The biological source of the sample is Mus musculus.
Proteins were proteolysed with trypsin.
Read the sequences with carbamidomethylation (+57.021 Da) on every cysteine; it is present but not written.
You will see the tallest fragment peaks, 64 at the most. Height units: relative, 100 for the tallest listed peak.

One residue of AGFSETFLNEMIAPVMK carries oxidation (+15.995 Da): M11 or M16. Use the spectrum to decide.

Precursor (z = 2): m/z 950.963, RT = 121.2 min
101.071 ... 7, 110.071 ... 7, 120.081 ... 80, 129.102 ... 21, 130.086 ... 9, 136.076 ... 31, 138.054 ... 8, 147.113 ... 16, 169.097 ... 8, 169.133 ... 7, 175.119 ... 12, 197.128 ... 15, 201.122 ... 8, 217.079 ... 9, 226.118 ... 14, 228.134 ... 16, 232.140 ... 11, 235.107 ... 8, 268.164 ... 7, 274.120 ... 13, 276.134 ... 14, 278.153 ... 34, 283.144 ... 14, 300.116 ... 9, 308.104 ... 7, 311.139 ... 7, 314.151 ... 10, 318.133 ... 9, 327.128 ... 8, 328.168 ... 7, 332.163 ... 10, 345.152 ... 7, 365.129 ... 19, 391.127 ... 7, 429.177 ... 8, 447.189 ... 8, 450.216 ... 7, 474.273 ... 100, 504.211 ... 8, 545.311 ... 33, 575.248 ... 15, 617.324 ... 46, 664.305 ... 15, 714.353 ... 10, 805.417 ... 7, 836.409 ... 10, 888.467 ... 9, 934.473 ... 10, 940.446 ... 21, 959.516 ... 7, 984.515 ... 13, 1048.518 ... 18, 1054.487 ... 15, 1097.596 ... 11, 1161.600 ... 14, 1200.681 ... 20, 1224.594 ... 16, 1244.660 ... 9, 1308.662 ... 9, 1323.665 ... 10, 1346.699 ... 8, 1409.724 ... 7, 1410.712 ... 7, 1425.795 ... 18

Putting the modification on M11 matches y2 at 278.153, y4 at 474.273 and y5 at 545.311; putting it on M16 does not. With the modification at M11, the peptide reads AGFSETFLNEM[Oxidation]IAPVMK.

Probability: 99%
Fragment ions: 101.071 (a2) | 120.081 (immonium F) | 129.102 (y1-H2O) | 130.086 (y1-NH3) | 147.113 (y1) | 268.164 (APV internal) | 276.134 (b3) | 278.153 (y2) | 328.168 (PVM internal) | 332.163 (M[Oxidation]IA internal) | 345.152 (b4-H2O) | 391.127 (NEM[Oxidation] internal) | 474.273 (y4) | 504.211 (LNEM[Oxidation] internal) | 545.311 (y5) | 575.248 (b6-H2O) | 934.473 (y8) | 984.515 (y9-CH4SO) | 1048.518 (y9) | 1097.596 (y10-CH4SO) | 1161.600 (y10) | 1308.662 (y11) | 1409.724 (y12)